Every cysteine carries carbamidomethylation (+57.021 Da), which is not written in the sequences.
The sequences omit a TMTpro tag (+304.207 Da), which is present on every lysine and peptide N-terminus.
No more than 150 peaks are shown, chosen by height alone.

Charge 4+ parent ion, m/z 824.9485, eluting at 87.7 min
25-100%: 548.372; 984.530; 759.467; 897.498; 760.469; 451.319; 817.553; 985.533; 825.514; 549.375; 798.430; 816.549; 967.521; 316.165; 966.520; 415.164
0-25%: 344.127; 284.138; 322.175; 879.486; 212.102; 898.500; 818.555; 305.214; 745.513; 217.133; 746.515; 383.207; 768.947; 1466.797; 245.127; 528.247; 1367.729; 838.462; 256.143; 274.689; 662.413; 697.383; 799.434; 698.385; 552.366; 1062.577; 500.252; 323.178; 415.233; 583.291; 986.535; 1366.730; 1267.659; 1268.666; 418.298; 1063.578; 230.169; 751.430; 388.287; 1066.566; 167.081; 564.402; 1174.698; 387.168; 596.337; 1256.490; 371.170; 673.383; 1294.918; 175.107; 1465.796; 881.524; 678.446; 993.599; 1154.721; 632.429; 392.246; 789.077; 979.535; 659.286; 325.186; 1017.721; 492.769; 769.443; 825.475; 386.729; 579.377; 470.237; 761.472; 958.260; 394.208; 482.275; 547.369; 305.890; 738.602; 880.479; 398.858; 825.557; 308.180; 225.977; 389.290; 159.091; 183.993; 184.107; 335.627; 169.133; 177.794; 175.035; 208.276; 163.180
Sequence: SFGTTVSPWVVPMDALMPFAVPNPK
Probability correct: 0.99
Modifications: only the fixed ones
Error: +0.4 ppm
Bonds covered: 13 of 24
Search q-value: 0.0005
Residues the ladder does not order: F2-G3, P8-W9, P12-V21
Assigned peaks: Imm-W at 159.091, y(2)^2 at 274.689, whole tag at 305.214, internal-PFA at 316.165, internal-PMD at 344.127, internal-SPW at 371.170, internal-PWV at 383.207, b(1) at 392.246, internal-PMDA at 415.164, internal-PFAV at 415.233, y(1) at 451.319, internal-VSPW at 470.237, internal-PWVV at 482.275, internal-PMDAL at 528.247, y(2) at 548.372, y(2)+i at 549.375, b(3) at 596.337, internal-PMDALM at 659.286, y(3) at 662.413, b(4) at 697.383, y(4) at 759.467, y(4)+i at 760.469, y(4)+2i at 761.472, b(5) at 798.430, b(5)+i at 799.434, b(6)-H2O at 879.486, b(6) at 897.498, b(6)+i at 898.500, b(7)-H2O at 966.520, b(7)-H2O+i at 967.521, b(7) at 984.530, b(7)+i at 985.533, b(7)+2i at 986.535, b(9) at 1267.659, b(9)+i at 1268.666, b(10) at 1366.730, b(10)+i at 1367.729, b(11) at 1465.796

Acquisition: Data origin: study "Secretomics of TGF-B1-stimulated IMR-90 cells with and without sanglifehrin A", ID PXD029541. Sample source (organism): Homo sapiens. Recorded for this sample: strain: IMR-90; material: lung fibroblast culture supernatant (secretome); method: TMT multiplexed, Orbitrap Fusion Lumos; extract: tryptic peptides. Protease: trypsin.